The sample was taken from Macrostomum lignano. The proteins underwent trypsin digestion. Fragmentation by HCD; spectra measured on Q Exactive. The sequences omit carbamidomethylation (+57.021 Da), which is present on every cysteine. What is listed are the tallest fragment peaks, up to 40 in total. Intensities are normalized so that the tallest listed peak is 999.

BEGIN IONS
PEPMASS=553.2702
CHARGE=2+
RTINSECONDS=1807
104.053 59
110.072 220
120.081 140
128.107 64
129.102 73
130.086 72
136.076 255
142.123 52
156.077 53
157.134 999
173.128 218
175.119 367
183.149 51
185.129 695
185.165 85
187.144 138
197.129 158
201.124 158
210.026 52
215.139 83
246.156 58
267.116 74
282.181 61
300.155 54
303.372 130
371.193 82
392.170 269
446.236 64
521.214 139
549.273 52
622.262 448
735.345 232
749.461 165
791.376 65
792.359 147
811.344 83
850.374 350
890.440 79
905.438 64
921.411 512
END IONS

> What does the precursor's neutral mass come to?
1104.526 Da, from (m/z − 1.00728) × 2.

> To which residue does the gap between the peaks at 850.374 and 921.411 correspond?
A difference of 71.037 is observed; it matches alanine (A), residue mass 71.037.

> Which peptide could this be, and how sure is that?
ALADITEGCR - firm, 99%

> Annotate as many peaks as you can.
175.119 y1, 392.170 y3, 521.214 y4, 622.262 y5, 735.345 y6, 850.374 y7, 921.411 y8, 185.129 b2, 371.193 b4, 157.134 a2, 187.144 int IT-CO, 197.129 int IT-H2O, 215.139 int IT, 300.155 int LAD

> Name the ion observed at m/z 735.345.
You are looking at y6 at m/z 735.345, which corresponds to the last 6 residues (ITEGCR), charge 1+.

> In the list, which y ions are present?
y1, y3, y4, y5, y6, y7 and y8.